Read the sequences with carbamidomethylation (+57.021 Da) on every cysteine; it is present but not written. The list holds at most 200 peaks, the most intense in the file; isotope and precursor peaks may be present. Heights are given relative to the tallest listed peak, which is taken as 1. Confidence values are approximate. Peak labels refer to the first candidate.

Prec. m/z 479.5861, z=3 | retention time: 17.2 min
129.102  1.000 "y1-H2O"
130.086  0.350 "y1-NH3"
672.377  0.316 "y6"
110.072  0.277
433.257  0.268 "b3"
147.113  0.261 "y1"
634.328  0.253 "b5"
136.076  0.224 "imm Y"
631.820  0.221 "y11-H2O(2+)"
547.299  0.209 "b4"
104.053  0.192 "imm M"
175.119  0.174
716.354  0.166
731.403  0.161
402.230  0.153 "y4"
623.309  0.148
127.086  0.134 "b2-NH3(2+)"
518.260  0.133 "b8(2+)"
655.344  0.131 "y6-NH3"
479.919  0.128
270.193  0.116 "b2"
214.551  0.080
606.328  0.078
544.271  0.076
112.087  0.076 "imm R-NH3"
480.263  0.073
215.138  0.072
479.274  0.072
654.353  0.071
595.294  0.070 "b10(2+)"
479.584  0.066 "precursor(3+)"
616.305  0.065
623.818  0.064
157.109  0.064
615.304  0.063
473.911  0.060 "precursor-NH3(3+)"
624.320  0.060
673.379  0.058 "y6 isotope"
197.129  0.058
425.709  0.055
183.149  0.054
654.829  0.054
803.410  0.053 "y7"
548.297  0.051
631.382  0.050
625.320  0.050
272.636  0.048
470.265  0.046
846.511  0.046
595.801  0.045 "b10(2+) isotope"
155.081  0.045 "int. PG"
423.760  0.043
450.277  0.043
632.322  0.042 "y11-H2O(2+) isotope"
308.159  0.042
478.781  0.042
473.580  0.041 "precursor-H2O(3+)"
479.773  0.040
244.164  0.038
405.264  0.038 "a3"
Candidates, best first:
1) RLYNSMNRPGTK: 99%
Molecular formula: C60H101N21O18S
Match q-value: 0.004
Source protein: Annexin (DPMN_098065, A0A9D4R6A9)
Position in protein: 263-274
Protein's organism: Dreissena polymorpha
Peptide ends: one end was not made by the enzyme

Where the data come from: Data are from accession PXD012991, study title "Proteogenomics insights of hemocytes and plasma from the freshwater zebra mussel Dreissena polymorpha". The sample was sourced from Dreissena polymorpha. Protease: trypsin. The data come from Q Exactive.